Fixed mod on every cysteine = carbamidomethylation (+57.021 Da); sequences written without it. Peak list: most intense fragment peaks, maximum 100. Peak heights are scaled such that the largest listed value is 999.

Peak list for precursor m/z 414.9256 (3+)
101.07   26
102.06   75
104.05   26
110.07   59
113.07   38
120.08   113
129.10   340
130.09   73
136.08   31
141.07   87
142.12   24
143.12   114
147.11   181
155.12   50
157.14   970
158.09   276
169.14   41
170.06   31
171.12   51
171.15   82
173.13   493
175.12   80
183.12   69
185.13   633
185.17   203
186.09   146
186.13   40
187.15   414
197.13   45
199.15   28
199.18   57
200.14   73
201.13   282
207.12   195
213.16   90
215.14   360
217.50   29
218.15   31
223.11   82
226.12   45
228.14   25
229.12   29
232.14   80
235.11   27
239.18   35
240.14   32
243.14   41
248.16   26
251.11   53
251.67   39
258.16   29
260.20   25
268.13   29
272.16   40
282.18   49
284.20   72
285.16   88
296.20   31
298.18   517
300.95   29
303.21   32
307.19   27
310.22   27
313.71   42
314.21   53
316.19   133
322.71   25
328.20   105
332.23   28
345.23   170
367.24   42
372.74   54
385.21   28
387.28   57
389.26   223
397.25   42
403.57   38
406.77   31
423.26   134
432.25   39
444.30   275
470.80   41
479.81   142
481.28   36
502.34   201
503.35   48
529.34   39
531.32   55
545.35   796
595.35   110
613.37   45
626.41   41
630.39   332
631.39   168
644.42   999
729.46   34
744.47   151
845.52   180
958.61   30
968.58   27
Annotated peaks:
147.11  y1
332.23  y3
389.26  y4
502.34  y5
251.67  y5^2
631.39  y6
744.47  y7
372.74  y7^2
845.52  y8
423.26  y8^2
958.61  y9
479.81  y9^2
529.34  y10^2
186.09  b2
285.16  b3
129.10  y1-18
130.09  y1-17
613.37  y6-18
307.19  y6-18^2
470.80  y9-18^2
268.13  b3-17
481.28  b5-18
595.35  b6-17
158.09  a2
228.14  int(LGG)
296.20  int(VLT-18)
314.21  int(VLT)
102.06  immonium E
First choice: NAVLTLELGGKK
How sure: 99%
Elemental formula: C55H99N15O17 | Mass error: +16.6 ppm | Intensity explained: 24% | Cleavages seen: 9 of 11 | Protein's organism: Brochothrix thermosphacta | Residues whose order the peaks leave open: N1-A2, G10-K11
Looks chimeric with: AIVTVLGR (2+, m/z 414.77): y1 175.12, b2 185.13, y2 232.14, b3 284.20, y3 345.23, y4 444.30, y5 545.35, y6 644.42

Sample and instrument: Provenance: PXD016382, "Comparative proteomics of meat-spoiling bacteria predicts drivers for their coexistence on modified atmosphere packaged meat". Sample details: material: bacterial cells; medium: meat simulation medium; time: exponential growth phase. For digestion, trypsin was used. Peptides were fragmented with HCD and the spectra were recorded on Q Exactive HF-X.